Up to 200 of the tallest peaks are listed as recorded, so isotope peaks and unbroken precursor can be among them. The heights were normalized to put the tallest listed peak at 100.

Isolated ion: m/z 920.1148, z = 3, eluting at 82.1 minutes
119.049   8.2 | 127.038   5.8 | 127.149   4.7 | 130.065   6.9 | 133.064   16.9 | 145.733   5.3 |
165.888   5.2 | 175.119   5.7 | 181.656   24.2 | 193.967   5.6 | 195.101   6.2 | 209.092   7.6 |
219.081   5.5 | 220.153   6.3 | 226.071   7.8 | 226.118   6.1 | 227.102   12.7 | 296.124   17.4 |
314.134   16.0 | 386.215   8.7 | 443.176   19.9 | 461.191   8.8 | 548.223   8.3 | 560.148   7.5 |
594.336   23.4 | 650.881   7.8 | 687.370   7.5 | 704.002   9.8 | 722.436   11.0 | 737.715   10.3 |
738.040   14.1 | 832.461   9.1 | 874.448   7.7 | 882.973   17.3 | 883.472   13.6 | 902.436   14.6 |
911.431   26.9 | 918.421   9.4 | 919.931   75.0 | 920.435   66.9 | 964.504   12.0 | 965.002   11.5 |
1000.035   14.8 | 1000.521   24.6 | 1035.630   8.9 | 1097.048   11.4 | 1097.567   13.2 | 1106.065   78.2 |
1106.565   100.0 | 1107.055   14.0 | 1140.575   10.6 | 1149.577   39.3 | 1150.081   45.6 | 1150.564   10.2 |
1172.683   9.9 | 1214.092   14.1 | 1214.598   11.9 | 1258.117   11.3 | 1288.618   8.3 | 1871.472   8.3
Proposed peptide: (+42.01)-TTSESPDAYTESFGAHTIVKPAGPPR
Posterior probability: 99%
Modified residues: acetylation on the N-terminus
Chemical formula: C121H184N32O42
Mass error: -0.7 ppm
Taxon: Mycobacterium tuberculosis
Neutral mass: 2757.323 Da
Residues whose order the peaks leave open: T1-S3, P6-D7, E11-F13, G14-A15, T17-V19, P21-P25
Ion assignments: 1106.565 [y21++ M+1], 1106.065 [y21++], 1150.081 [y22++ M+1], 1149.577 [y22++], 594.336 [y6], 443.176 [b4-H2O], 882.973 [y17++], 314.134 [b3-H2O], 1000.035 [y19++], 1214.092 [y23++], 883.472 [y17++ M+1], 1097.567 [y21-NH3++], 227.102 [b2-H2O], 964.504 [y18++], 1214.598 [y23++ M+1], 965.002 [y18++ M+1], 1097.048 [y21-H2O++], 722.436 [y7], 1140.575 [y22-H2O++], 1172.683 [y11], 832.461 [y16++], 1035.630 [y10], 461.191 [b4], 548.223 [b5], 650.881 [y13++], 874.448 [y17-NH3++], 226.118 [PAG internal], 175.119 [y1]

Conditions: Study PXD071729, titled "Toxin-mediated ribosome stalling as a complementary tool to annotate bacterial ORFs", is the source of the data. Sampled organism(s): Mycobacterium tuberculosis H37Rv. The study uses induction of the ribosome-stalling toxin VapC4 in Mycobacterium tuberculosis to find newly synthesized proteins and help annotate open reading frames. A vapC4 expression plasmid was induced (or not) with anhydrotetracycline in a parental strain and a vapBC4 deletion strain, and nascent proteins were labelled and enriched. The digest was prepared with trypsin. Spectra from Orbitrap Eclipse.